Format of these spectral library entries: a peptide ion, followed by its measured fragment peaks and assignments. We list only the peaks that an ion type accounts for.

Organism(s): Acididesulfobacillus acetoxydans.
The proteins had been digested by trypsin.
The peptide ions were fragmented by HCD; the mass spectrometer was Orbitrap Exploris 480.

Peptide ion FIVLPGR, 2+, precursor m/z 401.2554
-----
120.081,44 (imm F);
175.121,7 (y1);
185.166,7 (internal IV-CO);
213.160,3 (internal IV);
233.166,55 (a2);
261.161,18 (b2);
312.169,11 (y3-NH3);
329.195,25 (y3);
442.279,24 (y4);
541.349,100 (y5);
654.435,9 (y6)
-----
Posterior probability: 99%

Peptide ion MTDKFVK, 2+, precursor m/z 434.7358
-----
104.053,100 (imm M);
129.103,39 (y1-H2O);
130.087,18 (y1-NH3);
147.113,29 (y1);
205.101,19 (a2);
233.097,9 (b2);
244.131,5 (internal DK);
246.182,7 (y2);
303.148,7 (b5-H2O²⁺);
345.180,8 (internal TDK);
360.208,9 (y6-H2O²⁺);
369.216,13 (y6²⁺);
391.203,5 (internal DKF);
393.253,14 (y3);
425.729,11 (precursor-H2O²⁺);
476.223,5 (b4);
490.269,9 (internal DKFV);
492.247,17 (internal TDKF);
521.348,17 (y4);
605.281,6 (b5-H2O);
623.294,9 (b5);
636.375,43 (y5);
719.416,5 (y6-H2O);
722.360,7 (b6);
737.422,85 (y6)
-----
Posterior probability: 99%

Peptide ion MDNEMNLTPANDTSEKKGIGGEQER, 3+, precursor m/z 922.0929
-----
104.053,7 (imm M);
175.120,6 (y1);
244.094,6 (internal NE);
247.077,6 (b2);
359.121,4 (internal DNE);
361.118,8 (b3);
462.167,6 (a4);
473.134,4 (b4-NH3);
490.163,20 (b4);
621.206,5 (b5);
675.311,12 (y6);
709.869,6 (y13²⁺);
718.218,5 (b6-NH3);
735.246,5 (b6);
845.413,17 (y8);
899.442,6 (y17-H2O²⁺);
899.944,10 (y17-NH3²⁺);
908.452,100 (y17²⁺);
916.411,5 (precursor-NH3³⁺);
932.355,4 (b8-NH3);
949.971,5 (y18-H2O²⁺);
950.461,6 (y18-NH3²⁺);
958.976,56 (y18²⁺);
973.509,9 (y9);
1015.515,17 (y19²⁺);
1016.018,23 (y19²⁺ M+1);
1064.024,5 (y20-NH3²⁺);
1072.543,29 (y20²⁺);
1101.609,6 (y10);
1129.539,4 (y21-NH3²⁺);
1138.058,16 (y21²⁺)
-----
Posterior probability: 99%